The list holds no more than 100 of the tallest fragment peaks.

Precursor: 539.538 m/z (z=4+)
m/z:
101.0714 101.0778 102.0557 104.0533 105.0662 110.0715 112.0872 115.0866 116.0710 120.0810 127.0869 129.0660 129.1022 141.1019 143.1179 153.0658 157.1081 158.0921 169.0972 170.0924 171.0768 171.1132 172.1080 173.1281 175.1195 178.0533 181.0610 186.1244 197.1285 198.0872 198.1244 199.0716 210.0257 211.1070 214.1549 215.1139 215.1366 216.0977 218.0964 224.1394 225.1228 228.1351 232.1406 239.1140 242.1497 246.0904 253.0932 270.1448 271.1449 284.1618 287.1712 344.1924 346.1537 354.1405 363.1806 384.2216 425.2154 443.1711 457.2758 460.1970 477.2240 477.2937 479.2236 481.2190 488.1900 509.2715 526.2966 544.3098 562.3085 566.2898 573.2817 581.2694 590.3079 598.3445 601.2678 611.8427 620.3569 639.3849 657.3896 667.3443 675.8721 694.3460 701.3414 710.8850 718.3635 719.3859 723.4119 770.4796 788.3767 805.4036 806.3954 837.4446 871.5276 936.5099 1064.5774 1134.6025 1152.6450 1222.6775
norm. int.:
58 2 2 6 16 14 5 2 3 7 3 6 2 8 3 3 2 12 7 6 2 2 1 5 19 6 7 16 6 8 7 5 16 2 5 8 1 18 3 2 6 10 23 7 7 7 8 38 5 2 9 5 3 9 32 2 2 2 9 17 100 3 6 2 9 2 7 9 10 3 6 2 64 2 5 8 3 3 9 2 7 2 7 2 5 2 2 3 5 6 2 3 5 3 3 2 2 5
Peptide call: TK(cam)GLSILTHDVQSQLNMGR (confidence 0.70)
Explained peaks: 101.07 [Q immonium], 104.05 [M immonium], 110.07 [H immonium], 112.09 [R-NH3 immonium], 143.12 [internal GL-CO], 157.11 [y1-H2O], 158.09 [y1-NH3], 171.11 [internal GL], 175.12 [y1], 198.09 [internal QS-H2O], 214.15 [internal QL-CO], 215.11 [y2-NH3], 216.10 [internal QS], 218.10 [internal NM-CO], 228.14 [internal VQ], 232.14 [y2], 239.11 [y4(2+)], 242.15 [internal QL], 246.09 [internal NM], 253.09 [internal HD], 270.14 [b2-NH3], 287.17 [b2], 344.19 [b3], 346.15 [y3-NH3], 354.14 [internal THD], 363.18 [y3], 457.28 [b4], 460.20 [y4-NH3], 477.22 [y4], 526.30 [b5-H2O], 544.31 [b5], 562.31 [b10(2+)], 573.28 [y5-NH3], 590.31 [y5], 611.84 [b11(2+)], 639.38 [b6-H2O], 657.39 [b6], 675.87 [b12(2+)], 701.34 [y6-NH3], 718.36 [y6], 719.39 [b13(2+)], 770.48 [b7], 788.38 [y7-NH3], 805.40 [y7], 871.53 [b8], 1222.68 [b11]

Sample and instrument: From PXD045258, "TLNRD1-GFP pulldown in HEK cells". The sample under study is from Homo sapiens. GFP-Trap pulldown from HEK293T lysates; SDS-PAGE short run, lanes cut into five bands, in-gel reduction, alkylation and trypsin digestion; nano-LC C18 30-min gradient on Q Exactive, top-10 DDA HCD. Experimental condition: strain: HEK293T; material: cell lysate; genotype: transient expression of GFP-TLNRD1; treatment: GFP-TLNRD1 bait; medium: DMEM with 10% fetal bovine serum; extract: GFP-Trap pulldown. enzyme=trypsin. Spectra were acquired by HCD fragmentation; the instrument was Orbitrap Fusion Lumos.